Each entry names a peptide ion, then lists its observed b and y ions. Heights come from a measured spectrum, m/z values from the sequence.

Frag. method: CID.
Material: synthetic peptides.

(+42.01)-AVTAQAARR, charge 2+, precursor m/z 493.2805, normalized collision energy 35
175.119|49 "y1"
213.123|28 "b2"
237.151|2 "y4^2+"
301.180|10 "y5^2+"
314.171|35 "b3"
331.220|3 "y2"
336.699|21 "y6^2+"
385.208|40 "b4"
387.222|33 "y7^2+"
402.257|14 "y3"
406.225|7 "b8^2+"
436.757|24 "y8^2+"
473.294|16 "y4"
513.267|4 "b5"
584.304|100 "b6"
601.353|16 "y5"
655.341|83 "b7"
672.390|12 "y6"
773.438|9 "y7"
811.442|85 "b8"

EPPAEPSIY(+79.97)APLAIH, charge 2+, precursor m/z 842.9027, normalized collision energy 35
340.198|1 "y3"
395.193|2 "b4"
524.235|2 "b5"
532.762|1 "y9^2+"
550.335|8 "y5"
581.289|21 "y10^2+"
621.288|5 "b6"
645.810|3 "y11^2+"
729.855|15 "y13^2+"
778.381|2 "y14^2+"
821.404|2 "b8"
864.402|16 "y7"
977.486|3 "y8"
1064.434|3 "b9"
1135.471|2 "b10"
1161.570|100 "y10"
1290.613|2 "y11"
1345.608|1 "b12"
1416.645|1 "b13"
1458.703|1 "y13"
1529.729|3 "b14"

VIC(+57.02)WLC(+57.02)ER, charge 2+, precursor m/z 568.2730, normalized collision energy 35
175.119|1 "y1"
213.160|9 "b2"
304.162|3 "y2"
373.190|20 "b3"
462.197|100 "y6^2+"
464.192|23 "y3"
518.739|10 "y7^2+"
559.270|67 "b4"
577.276|19 "y4"
672.354|13 "b5"
763.356|40 "y5"
832.384|3 "b6"
923.386|72 "y6"
961.427|3 "b7"

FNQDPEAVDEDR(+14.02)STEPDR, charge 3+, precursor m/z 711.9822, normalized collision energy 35
262.119|6 "b2"
387.199|2 "y3"
390.177|3 "b3"
437.723|2 "y7^2+"
495.236|2 "y8^2+"
505.204|11 "b4"
559.757|3 "y9^2+"
617.289|10 "y5"
666.805|5 "y11^2+"
702.323|6 "y12^2+"
766.845|3 "y13^2+"
815.371|100 "y14^2+"
872.885|26 "y15^2+"
901.405|1 "b8"
936.914|39 "y16^2+"
980.414|2 "b17^2+"
993.935|4 "y17^2+"

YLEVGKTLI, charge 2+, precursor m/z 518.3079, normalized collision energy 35
245.186|3 "y2"
277.155|56 "b2"
346.234|3 "y3"
380.234|2 "y7^2+"
396.219|3 "b7^2+"
406.197|34 "b3"
436.776|2 "y8^2+"
452.761|8 "b8^2+"
474.329|5 "y4"
505.266|28 "b4"
531.350|51 "y5"
562.287|3 "b5"
630.419|46 "y6"
690.382|5 "b6"
759.461|100 "y7"
791.430|8 "b7"
872.545|3 "y8"
904.514|40 "b8"

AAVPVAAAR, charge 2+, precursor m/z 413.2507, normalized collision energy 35
143.081|3 "b2"
242.150|33 "b3"
246.156|1 "y2"
292.679|88 "y6^2+"
317.193|2 "y3"
342.214|29 "y7^2+"
388.230|3 "y4"
487.299|1 "y5"
580.345|2 "b7"
584.352|100 "y6"
683.420|3 "y7"

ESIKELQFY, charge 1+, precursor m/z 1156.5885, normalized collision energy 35
457.208|2 "y3"
458.261|7 "b4"
570.292|4 "y4"
587.304|24 "b5"
699.335|6 "y5"
700.388|43 "b6"
827.430|37 "y6"
828.446|58 "b7"
940.514|25 "y7"
975.515|100 "b8"
1027.546|7 "y8"

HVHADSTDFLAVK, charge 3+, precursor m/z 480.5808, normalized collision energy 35
147.113|4 "y1"
187.600|6 "b3^2+"
223.119|6 "b4^2+"
237.135|6 "b2"
246.181|6 "y2"
280.632|100 "b5^2+"
289.189|2 "y5^2+"
317.218|10 "y3"
324.148|30 "b6^2+"
346.703|4 "y6^2+"
374.194|30 "b3"
397.226|10 "y7^2+"
430.302|20 "y4"
432.186|52 "b8^2+"
440.742|4 "y8^2+"
445.231|12 "b4"
505.720|16 "b9^2+"
533.774|4 "y10^2+"
560.258|18 "b5"
562.262|20 "b10^2+"
577.371|42 "y5"
597.781|38 "b11^2+"
602.304|4 "y11^2+"
647.290|22 "b6"
651.838|6 "y12^2+"
692.398|70 "y6"
793.445|20 "y7"
863.364|4 "b8"
880.477|20 "y8"
995.504|6 "y9"

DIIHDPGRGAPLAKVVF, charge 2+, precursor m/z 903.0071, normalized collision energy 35
451.279|1 "y9^2+"
479.261|5 "b4"
492.318|3 "y4"
563.355|2 "y5"
594.288|43 "b5"
606.367|2 "y12^2+"
621.833|5 "b12^2+"
657.352|11 "b13^2+"
663.880|2 "y13^2+"
721.399|32 "b14^2+"
732.410|5 "y14^2+"
748.362|1 "b7"
770.933|69 "b15^2+"
773.492|6 "y7"
788.952|4 "y15^2+"
820.468|100 "b16^2+"
844.529|2 "y8"
845.494|10 "y16^2+"
1032.522|15 "b10"
1211.726|57 "y12"
1242.659|4 "b12"
1313.696|6 "b13"
1326.753|3 "y13"
1441.791|1 "b14"

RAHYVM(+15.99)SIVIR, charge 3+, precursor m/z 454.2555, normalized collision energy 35
175.119|5 "y1"
183.106|3 "b3^2+"
228.146|2 "b2"
250.681|7 "y4^2+"
264.638|28 "b4^2+"
288.203|7 "y2"
314.172|51 "b5^2+"
365.204|43 "b3"
367.715|12 "y6^2+"
387.271|100 "y3"
417.249|15 "y7^2+"
431.205|20 "b7^2+"
487.747|7 "b8^2+"
498.781|10 "y8^2+"
500.355|18 "y4"
528.268|41 "b4"
537.282|7 "b9^2+"
567.310|4 "y9^2+"
587.388|63 "y5"
593.824|2 "b10^2+"
627.336|22 "b5"
734.423|58 "y6"
774.372|3 "b6"
833.491|5 "y7"
861.404|1 "b7"